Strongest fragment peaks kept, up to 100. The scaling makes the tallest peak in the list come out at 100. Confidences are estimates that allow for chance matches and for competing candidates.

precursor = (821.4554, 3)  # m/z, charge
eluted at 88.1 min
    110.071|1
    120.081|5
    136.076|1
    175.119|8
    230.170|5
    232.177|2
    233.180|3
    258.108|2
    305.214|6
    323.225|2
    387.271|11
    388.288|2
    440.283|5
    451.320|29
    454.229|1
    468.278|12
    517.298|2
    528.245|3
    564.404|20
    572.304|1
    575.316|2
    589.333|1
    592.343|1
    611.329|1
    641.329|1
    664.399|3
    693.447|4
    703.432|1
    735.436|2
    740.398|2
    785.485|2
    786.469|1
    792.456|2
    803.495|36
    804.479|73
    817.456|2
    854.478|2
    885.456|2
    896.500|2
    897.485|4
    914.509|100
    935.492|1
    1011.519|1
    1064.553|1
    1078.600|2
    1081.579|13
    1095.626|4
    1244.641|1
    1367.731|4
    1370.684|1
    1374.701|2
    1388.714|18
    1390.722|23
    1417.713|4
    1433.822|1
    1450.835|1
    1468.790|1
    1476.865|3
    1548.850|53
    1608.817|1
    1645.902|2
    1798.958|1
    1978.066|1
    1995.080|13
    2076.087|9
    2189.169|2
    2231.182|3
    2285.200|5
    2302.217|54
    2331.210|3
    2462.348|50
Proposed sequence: (tmtpro)-YPVAGFRPLQDPPFADLVR
Posterior probability: 0.99
Modifications: a TMTpro tag on the N-terminus
Chemical formula: C110[13C]7H177N27[15N]2O29
Precursor mass error: +0.0 ppm
Neutral mass: 2461.344 Da
Assigned peaks:
| m/z | ion |
|---|---|
| 914.51 | y8+ |
| 1548.85 | b11+ |
| 2462.35 | prec+ |
| 1995.08 | y18+ |
| 468.28 | b1+ |
| 387.27 | y3+ |
| 2076.09 | b16+ |
| 175.12 | y1+ |
| 305.21 | intact tag |
| 440.28 | a1+ |
| 120.08 | imm F |
| 1367.73 | y12+ |
| 897.49 | y8-NH3+ |
| 1095.63 | b7+ |
| 664.40 | b3+ |
| 528.25 | int(PPFAD) |
| 817.46 | y7+ |
| 735.44 | b4+ |
| 1645.90 | b12+ |
| 1078.60 | b7-NH3+ |
| 792.46 | b5+ |
| 896.50 | y8-H2O+ |
| 2189.17 | b17+ |
| 1433.82 | b10+ |
| 454.23 | int(PLQD) |
| 1978.07 | y18-NH3+ |
| 136.08 | imm Y |
| 641.33 | int(PPFADL) |
| 1798.96 | y16+ |
| 1011.52 | y9-H2O+ |

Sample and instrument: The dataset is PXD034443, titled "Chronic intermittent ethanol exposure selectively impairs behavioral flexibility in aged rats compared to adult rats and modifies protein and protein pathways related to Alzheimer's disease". The origin of the sample is Rattus norvegicus. Sample details: material: hippocampus; time: aged (70 weeks old at start); tmt mix: ethanol gavage and water gavage rats; fraction: 14. Cleavage enzyme: trypsin. These spectra were measured on Q Exactive HF.